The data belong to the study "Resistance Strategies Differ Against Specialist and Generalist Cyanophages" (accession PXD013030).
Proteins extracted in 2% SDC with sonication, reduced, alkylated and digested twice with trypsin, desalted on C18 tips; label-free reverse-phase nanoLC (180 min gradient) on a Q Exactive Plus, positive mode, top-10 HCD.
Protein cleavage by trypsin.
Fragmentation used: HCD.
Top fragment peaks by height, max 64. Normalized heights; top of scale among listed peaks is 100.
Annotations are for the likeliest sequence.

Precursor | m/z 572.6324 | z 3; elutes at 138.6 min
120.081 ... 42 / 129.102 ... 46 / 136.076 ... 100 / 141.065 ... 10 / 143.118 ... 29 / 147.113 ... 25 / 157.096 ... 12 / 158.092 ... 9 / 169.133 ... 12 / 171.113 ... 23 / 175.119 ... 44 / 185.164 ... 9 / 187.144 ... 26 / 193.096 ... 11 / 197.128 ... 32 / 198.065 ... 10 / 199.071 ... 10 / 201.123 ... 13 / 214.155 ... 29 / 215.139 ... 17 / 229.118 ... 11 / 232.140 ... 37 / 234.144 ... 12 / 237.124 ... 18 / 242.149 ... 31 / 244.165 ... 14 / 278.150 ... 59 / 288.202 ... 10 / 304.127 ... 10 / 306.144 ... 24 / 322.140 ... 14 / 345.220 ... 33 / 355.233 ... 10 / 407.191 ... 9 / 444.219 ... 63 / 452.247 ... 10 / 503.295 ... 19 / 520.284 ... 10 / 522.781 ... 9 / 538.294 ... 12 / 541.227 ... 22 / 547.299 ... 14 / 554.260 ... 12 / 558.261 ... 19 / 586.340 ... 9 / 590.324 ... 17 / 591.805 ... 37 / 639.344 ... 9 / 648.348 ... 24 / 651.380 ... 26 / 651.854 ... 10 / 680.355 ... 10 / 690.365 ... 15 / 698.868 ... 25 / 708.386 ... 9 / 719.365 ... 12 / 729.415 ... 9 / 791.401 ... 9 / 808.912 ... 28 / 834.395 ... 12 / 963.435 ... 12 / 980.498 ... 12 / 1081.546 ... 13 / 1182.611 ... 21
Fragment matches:
y1 +K	147.113
y2 +S	234.144
y4 +AF	452.247
y6 +LD	680.355
y8 +DK[Carbamidomethyl]	980.498
y9 +T	1081.546
y10 +T	1182.611
y10²⁺	591.805
y11²⁺ +I	648.348
y12²⁺ +T	698.868
y14²⁺ +GY	808.912
b2 +VG	157.096
y11-H2O²⁺	639.344
y12-NH3²⁺	690.365
a2	129.102
int. GYT-H2O	304.127
int. AFS	306.144
int. GYT	322.140
immonium F	120.081
immonium Y	136.076
Sequence: VGYTITTDK[Carbamidomethyl]LDAFSK (tentative); else VGYTITTD[Carbamidomethyl]KLDAFSK (doubtful)
Too few site-determining ions to place the modification firmly.
Measured neutral mass: 1714.875 Da